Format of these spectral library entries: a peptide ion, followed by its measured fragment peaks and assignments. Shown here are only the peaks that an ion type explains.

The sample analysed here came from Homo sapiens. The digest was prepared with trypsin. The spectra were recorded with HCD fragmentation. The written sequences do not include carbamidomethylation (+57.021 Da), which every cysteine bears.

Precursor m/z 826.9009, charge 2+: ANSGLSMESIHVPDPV
{102.055, 5} (Imm-E) | {110.072, 17} (Imm-H) | {169.061, 8} (b2-NH3) | {186.087, 24} (b2) | {197.129, 5} (y2-H2O) | {215.139, 100} (y2) | {240.134, 7} (SGL-H2O internal) | {258.145, 12} (SGL internal) |
{259.105, 5} (NSG internal) | {273.118, 8} (b3) | {312.128, 11} (b4-H2O) | {313.113, 12} (b4-NH3) | {330.144, 6} (b4) | {338.182, 5} (SIH internal) | {350.219, 4} (IHV internal) | {415.231, 10} (a5) |
{426.198, 7} (b5-NH3) | {427.220, 23} (y4) | {437.252, 12} (SIHV internal) | {443.226, 6} (b5) | {449.214, 5} (HVPD internal) | {467.225, 6} (ESIH internal) | {526.290, 7} (y5) | {663.348, 12} (y6) |
{863.461, 8} (y8) | {992.504, 11} (y9) | {1123.540, 10} (y10) | {1127.514, 10} (b11) | {1210.576, 25} (y11) | {1226.583, 11} (b12) | {1380.695, 5} (y13) | {1438.663, 7} (b14)
Confidence: 0.99

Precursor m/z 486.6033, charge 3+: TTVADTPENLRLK
{102.055, 12} (Imm-E) | {129.102, 28} (y1-H2O) | {130.086, 91} (y1-NH3) | {143.118, 23} (VA-CO internal) | {147.113, 22} (y1) | {159.076, 11} (AD-CO internal) | {171.113, 27} (VA internal) | {173.128, 30} (TV-CO internal) |
{175.107, 73} (a2) | {183.112, 8} (TV-H2O internal) | {185.092, 40} (b2-H2O) | {187.071, 11} (AD internal) | {189.087, 11} (DT-CO internal) | {199.108, 8} (TP internal) | {201.123, 21} (TV internal) | {203.102, 58} (b2) |
{217.082, 18} (DT internal) | {227.102, 9} (PE internal) | {244.093, 4} (EN internal) | {260.196, 9} (y2) | {270.108, 4} (ADT-H2O internal) | {284.160, 20} (b3-H2O) | {286.139, 20} (VAD internal) | {288.118, 15} (ADT internal) |
{387.186, 11} (TVAD internal) | {416.296, 9} (y3) | {426.258, 4} (y7-H2O++) | {426.749, 7} (y7-NH3++) | {435.263, 100} (y7++) | {476.780, 12} (y8-H2O++) | {477.276, 7} (y8-NH3++) | {529.380, 7} (y4) |
{534.295, 12} (y9-H2O++) | {543.301, 21} (y9++) | {569.814, 18} (y10-H2O++) | {578.819, 64} (y10++) | {610.332, 4} (PENLR internal) | {619.345, 9} (y11-H2O++) | {628.353, 48} (y11++) | {643.426, 29} (y5) |
{678.876, 6} (y12++) | {754.450, 5} (y6-H2O) | {755.440, 4} (y6-NH3) | {772.465, 17} (y6) | {852.493, 7} (y7-NH3) | {869.519, 95} (y7) | {970.569, 13} (y8) | {1085.592, 19} (y9) |
{1156.628, 10} (y10)
Confidence: 0.99

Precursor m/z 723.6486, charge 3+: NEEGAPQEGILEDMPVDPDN
{101.071, 9} (Imm-Q) | {102.055, 15} (Imm-E) | {104.053, 12} (Imm-M) | {133.061, 37} (y1) | {216.097, 12} (a2) | {226.083, 7} (b2-H2O) | {226.118, 19} (GAP internal) | {227.066, 5} (b2-NH3) |
{230.077, 4} (y2-H2O) | {231.061, 5} (y2-NH3) | {244.093, 21} (b2) | {248.087, 19} (y2) | {258.108, 5} (EGA internal) | {312.155, 90} (PVD internal) | {327.131, 14} (y3-H2O) | {328.112, 30} (y3-NH3) |
{345.140, 100} (y3) | {355.161, 19} (PQE internal) | {358.161, 22} (LED internal) | {373.134, 8} (b3) | {412.183, 21} (PQEG internal) | {430.152, 7} (b4) | {442.155, 5} (y4-H2O) | {443.140, 6} (y4-NH3) |
{443.195, 9} (DMPV internal) | {460.167, 32} (y4) | {473.197, 5} (a5) | {483.182, 4} (b5-H2O) | {489.200, 4} (LEDM internal) | {501.192, 22} (b5) | {524.231, 14} (PVDPD internal) | {525.266, 14} (PQEGI internal) |
{639.265, 6} (y6-NH3) | {656.287, 31} (y6) | {726.306, 5} (b7) | {912.363, 16} (b9) | {1008.427, 7} (b10-NH3) | {1025.450, 15} (b10) | {1382.606, 7} (b13)
Confidence: 0.99

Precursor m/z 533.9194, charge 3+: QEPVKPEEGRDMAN
{101.071, 12} (a1) | {102.055, 13} (Imm-E) | {116.034, 4} (y1-NH3) | {133.061, 61} (y1) | {169.133, 50} (PV-CO internal) | {187.072, 10} (y2-NH3) | {197.128, 28} (PV internal) | {199.107, 8} (EP-CO internal) |
{204.097, 5} (y2) | {226.156, 5} (KP internal) | {227.102, 13} (EP internal) | {228.170, 14} (VK internal) | {230.113, 33} (a2) | {240.097, 40} (b2-H2O) | {241.081, 29} (b2-NH3) | {258.108, 18} (b2) |
{325.223, 22} (PVK internal) | {337.148, 6} (b3-H2O) | {338.133, 7} (b3-NH3) | {436.217, 13} (b4-H2O) | {448.218, 20} (y12+++) | {501.202, 13} (y9-NH3++) | {509.714, 29} (y9++) | {527.914, 66} (prec-H2O+++) |
{564.313, 6} (b5-H2O) | {565.251, 16} (y10-NH3++) | {573.763, 40} (y10++) | {624.794, 17} (b11-NH3++) | {671.824, 52} (y12++) | {690.322, 9} (b12-NH3++) | {725.335, 9} (b13-H2O++) | {725.833, 14} (b13-NH3++) |
{727.331, 6} (y13-H2O++) | {736.347, 5} (y13++) | {775.304, 7} (y7-NH3) | {792.325, 17} (y7) | {904.355, 5} (y8-NH3) | {921.362, 15} (y8) | {1001.398, 32} (y9-NH3) | {1018.424, 100} (y9)
Confidence: 0.99

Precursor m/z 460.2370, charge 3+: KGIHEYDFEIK
{102.055, 46} (Imm-E) | {110.072, 43} (Imm-H) | {120.081, 100} (Imm-F) | {129.102, 98} (y1-H2O) | {130.086, 49} (y1-NH3) | {136.076, 64} (Imm-Y) | {143.118, 82} (GI-CO internal) | {147.113, 70} (y1) |
{171.112, 17} (GI internal) | {210.123, 8} (b4-NH3++) | {218.637, 5} (b4++) | {235.107, 13} (DF-CO internal) | {242.186, 7} (y2-H2O) | {260.196, 41} (y2) | {263.101, 10} (DF internal) | {267.108, 5} (HE internal) |
{274.645, 12} (b5-NH3++) | {277.117, 10} (FE internal) | {279.098, 7} (YD internal) | {308.172, 8} (GIH internal) | {371.231, 7} (y3-H2O) | {389.237, 7} (y3) | {392.146, 11} (DFE internal) | {413.690, 20} (b7-NH3++) |
{419.243, 12} (b4-NH3) | {422.203, 8} (b7++) | {436.266, 16} (b4) | {437.212, 9} (GIHE internal) | {454.562, 18} (prec-NH3+++) | {495.739, 7} (b8++) | {536.309, 15} (y4) | {540.752, 19} (y8++) |
{545.197, 5} (HEYD internal) | {565.309, 9} (b5) | {625.805, 15} (y10++) | {651.335, 18} (y5) | {814.396, 15} (y6) | {826.368, 8} (b7-NH3) | {843.396, 10} (b7) | {943.446, 8} (y7) |
{1102.475, 5} (b9-NH3) | {1119.501, 6} (b9)
Confidence: 0.99